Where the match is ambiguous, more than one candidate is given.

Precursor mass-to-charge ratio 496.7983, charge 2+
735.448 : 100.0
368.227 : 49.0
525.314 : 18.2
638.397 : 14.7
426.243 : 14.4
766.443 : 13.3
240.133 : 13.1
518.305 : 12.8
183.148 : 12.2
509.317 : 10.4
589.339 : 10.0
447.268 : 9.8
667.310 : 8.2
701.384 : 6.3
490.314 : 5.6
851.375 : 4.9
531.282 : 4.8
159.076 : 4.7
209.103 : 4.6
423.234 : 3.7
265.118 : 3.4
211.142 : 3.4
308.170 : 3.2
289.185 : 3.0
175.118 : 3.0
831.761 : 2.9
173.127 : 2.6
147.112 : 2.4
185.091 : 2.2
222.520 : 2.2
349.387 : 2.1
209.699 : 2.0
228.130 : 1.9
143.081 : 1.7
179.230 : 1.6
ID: ASVPLVHAAK
P(correct): 99%
PTMs: none
Elemental formula: C45H77N13O12
Calculated monoisotopic mass: 991.5815 Da
Cleavages seen: 7 of 9
Precursor neutral mass: 991.582 Da
Annotated peaks: internal AA at 143.081; y1 at 147.112; b2 at 159.076; internal PL-CO at 183.148; internal HA at 209.103; internal PL at 211.142; b3-H2O at 240.133; y3 at 289.185; internal VHA at 308.170; y7^2 at 368.227; y4 at 426.243; internal PLVH at 447.268; internal PLVHA at 518.305; y5 at 525.314; internal PLVHAA at 589.339; y6 at 638.397; y7 at 735.448

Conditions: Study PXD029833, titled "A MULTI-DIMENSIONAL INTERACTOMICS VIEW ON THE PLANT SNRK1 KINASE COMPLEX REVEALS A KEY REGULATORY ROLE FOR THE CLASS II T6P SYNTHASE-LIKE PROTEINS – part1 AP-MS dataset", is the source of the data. This sample is of Arabidopsis thaliana origin. The study maps the protein interaction landscape of the plant SnRK1 kinase complex in Arabidopsis. This part holds affinity purification–mass spectrometry runs of GSrhino-tagged SnRK1 subunits and interactors, expressed in cell cultures or seedlings, with some experiments using DSP cross-linking or digitonin. GSrhino tag affinity purification on IgG magnetic beads from total protein extracts (some with DSP cross-linking or digitonin, or TAP), on-bead or in-solution Trypsin/Lys-C digestion, label-free LC-MS/MS on LTQ Orbitrap Velos or Q Exactive. Proteolysis was carried out with trypsin.